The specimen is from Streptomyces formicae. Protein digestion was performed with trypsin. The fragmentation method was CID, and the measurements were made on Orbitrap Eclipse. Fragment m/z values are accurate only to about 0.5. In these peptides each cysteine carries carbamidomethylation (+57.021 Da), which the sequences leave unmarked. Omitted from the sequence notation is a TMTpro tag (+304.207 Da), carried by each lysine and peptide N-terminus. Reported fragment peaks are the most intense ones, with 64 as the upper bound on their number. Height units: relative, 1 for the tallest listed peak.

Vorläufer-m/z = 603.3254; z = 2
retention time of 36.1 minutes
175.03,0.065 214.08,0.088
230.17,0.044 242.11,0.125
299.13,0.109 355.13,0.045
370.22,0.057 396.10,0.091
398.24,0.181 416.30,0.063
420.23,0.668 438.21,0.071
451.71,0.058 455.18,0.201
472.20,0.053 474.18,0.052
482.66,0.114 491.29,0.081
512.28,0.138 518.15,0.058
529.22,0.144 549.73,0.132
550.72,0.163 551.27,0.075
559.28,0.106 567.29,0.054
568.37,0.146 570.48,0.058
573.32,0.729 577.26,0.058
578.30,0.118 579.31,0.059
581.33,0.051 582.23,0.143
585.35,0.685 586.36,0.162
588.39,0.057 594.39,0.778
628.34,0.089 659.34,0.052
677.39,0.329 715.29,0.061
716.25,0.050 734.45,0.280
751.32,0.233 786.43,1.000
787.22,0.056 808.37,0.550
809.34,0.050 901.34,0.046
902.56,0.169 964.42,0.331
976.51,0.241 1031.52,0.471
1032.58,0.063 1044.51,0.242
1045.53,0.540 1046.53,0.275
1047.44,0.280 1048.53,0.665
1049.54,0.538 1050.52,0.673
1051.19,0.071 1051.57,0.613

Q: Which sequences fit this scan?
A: DASVGPAER
Estimated probability: 0.99

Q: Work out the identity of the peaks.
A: 175.03 (y1), 472.20 (y4), 529.22 (y5), 628.34 (y6), 715.29 (y7), 786.43 (y8), 420.23 (b1), 491.29 (b2), 578.30 (b3), 677.39 (b4), 734.45 (b5), 902.56 (b7), 1031.52 (b8), 455.18 (y4-NH3), 512.28 (y5-NH3), 659.34 (b4-H2O), 594.39 (precursor-H2O²⁺), 579.31 (b3 isotope), 1032.58 (b8 isotope)

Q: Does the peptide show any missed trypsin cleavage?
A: The peptide contains none.

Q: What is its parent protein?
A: Collagen alpha 1(I) chain (KY5_5320c, A0A291QFK4), residues 121 to 129; it is shared, with other genes numbering 1.

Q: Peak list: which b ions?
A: b1, b2, b3, b4, b5, b7 and b8.

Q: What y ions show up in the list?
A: y1, y4, y5, y6, y7 and y8.